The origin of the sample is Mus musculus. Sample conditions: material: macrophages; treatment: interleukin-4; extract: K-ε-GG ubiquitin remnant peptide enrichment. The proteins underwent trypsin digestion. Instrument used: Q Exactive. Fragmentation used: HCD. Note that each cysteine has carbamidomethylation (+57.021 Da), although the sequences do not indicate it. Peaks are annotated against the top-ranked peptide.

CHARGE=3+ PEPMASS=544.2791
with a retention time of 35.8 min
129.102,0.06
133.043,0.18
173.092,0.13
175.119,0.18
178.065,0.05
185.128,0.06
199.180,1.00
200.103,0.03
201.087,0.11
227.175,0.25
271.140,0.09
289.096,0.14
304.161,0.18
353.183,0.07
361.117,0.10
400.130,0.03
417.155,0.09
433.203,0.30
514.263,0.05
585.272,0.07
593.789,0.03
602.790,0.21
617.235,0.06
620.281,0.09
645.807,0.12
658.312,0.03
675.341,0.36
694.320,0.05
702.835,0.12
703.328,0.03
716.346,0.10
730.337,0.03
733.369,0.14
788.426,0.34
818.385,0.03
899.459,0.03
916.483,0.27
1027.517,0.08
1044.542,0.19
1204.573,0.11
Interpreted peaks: y(1)+ at 175.119; y(2)+ at 304.161; y(3)+ at 433.203; y(4)+ at 675.341; y(5)+ at 788.426; y(6)+ at 916.483; y(7)+ at 1044.542; y(8)+ at 1204.573; y(8)++ at 602.790; y(10)++ at 702.835; b(2)+ at 227.175; y(4)-NH3+ at 658.312; y(6)-NH3+ at 899.459; y(7)-NH3+ at 1027.517; y(7)-NH3++ at 514.263; y(8)-H2O++ at 593.789; y(10)-NH3++ at 694.320; a(2)+ at 199.180; AE-CO internal at 173.092; IA internal at 185.128; AE internal at 201.087; CQ internal at 289.096; AEC internal at 361.117; CQQ internal at 417.155; immonium C(cam) at 133.043
Candidates:
#1 LIAECQQLK(gg)EER | secure, 99%
Modified residues: a diglycine remnant of ubiquitin on K9 | Calculated monoisotopic mass: 1629.8145 Da | Precursor error: +0.6 ppm | Explained intensity: 82% | Bonds covered: 9 of 11 | Source protein: Serine/threonine-protein kinase SIK3 (Sik3, Q6P4S6) | Protein positions: 329-340 | Neutral mass: 1629.815 Da | Order not fixed by the main ion series: A3-E4